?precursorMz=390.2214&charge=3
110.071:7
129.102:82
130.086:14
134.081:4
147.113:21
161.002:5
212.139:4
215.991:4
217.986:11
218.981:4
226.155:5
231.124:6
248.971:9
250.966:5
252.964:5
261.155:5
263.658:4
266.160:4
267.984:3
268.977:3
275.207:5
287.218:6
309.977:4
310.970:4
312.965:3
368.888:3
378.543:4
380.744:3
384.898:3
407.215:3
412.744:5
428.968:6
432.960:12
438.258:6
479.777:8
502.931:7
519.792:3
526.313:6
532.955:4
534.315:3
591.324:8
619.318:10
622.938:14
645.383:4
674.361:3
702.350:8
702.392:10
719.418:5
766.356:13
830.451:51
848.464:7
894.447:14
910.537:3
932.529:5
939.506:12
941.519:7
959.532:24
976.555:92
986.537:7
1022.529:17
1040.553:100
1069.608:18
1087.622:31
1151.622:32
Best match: KTDRFVM(+15.99)KK
P(correct): 0.99
Other contenders: none found
Modifications: oxidation on M7
Calculated mass: 1167.6434 Da
Precursor mass error: -0.9 ppm
Explained intensity: 51%
Source protein: Transferrin receptor protein 1 (TFRC, P02786)
Taxon: Homo sapiens
Precursor neutral mass: 1167.642 Da
Residues the ladder does not order: R4-M7
Identified fragments:
- 129.102: y1-18
- 130.086: y1-17
- 147.113: y1
- 212.139: b2-18
- 275.207: y2
- 368.888: p-64^3+
- 380.744: y6-64^2+
- 412.744: y6^2+
- 830.451: b7-64
- 894.447: b7
- 939.506: y7
- 976.555: y8-64
- 1040.553: y8

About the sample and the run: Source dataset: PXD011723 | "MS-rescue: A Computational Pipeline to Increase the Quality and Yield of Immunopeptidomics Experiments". Source species: Homo sapiens. Immunopeptidomics of the Jurkat T-cell leukemia line, in which HLA class I peptides were isolated after cell lysis with different detergents at concentrations above or below their critical micelle concentration. The data serve to test a computational pipeline that refines peptide-spectrum assignment using the HLA allele binding specificities of the cell line. The experiment did not involve protease digestion of the sample. Instrument used: Orbitrap Fusion Lumos.